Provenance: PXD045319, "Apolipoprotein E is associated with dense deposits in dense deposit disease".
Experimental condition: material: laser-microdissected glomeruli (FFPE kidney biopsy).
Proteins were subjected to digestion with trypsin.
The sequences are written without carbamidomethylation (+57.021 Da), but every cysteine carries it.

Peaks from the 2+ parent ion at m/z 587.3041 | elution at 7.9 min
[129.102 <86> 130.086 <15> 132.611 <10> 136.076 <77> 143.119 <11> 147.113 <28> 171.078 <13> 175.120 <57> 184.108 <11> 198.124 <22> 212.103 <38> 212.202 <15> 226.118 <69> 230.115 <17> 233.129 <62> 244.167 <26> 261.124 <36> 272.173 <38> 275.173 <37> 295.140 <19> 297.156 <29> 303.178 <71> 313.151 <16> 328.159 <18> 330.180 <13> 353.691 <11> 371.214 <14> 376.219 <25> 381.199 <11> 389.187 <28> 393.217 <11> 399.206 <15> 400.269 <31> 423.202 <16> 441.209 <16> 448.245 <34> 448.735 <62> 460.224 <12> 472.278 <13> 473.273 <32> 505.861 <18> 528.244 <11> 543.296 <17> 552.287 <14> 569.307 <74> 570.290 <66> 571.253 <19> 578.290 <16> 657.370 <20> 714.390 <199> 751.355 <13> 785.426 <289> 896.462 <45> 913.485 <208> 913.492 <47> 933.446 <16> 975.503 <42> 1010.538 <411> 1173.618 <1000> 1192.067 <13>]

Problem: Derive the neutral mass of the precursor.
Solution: 1172.594 Da, obtained as 2 × (m/z − 1.00728).

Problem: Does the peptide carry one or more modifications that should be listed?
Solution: No modifications to list.

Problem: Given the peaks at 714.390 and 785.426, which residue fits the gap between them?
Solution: Here the gap is 71.036, a match for alanine (A) with its residue mass of 71.037.

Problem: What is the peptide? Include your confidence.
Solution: YPQAGAGEKPR (prob. 0.99)

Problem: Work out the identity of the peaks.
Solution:
* 1010.538 = y10
* 785.426 = y8
* 913.485 = y9
* 714.390 = y7
* 136.076 = Y immonium
* 569.307 = y5-NH3
* 226.118 = PQ internal
* 448.735 = y9-NH3++
* 233.129 = a2
* 175.120 = y1
* 896.462 = y9-NH3
* 272.173 = y2
* 261.124 = b2
* 448.245 = y9-H2O++
* 400.269 = y3
* 297.156 = PQA internal
* 389.187 = b3
* 198.124 = PQ-CO internal
* 657.370 = y6
* 571.253 = b6-NH3
* 460.224 = b4
* 393.217 = y8++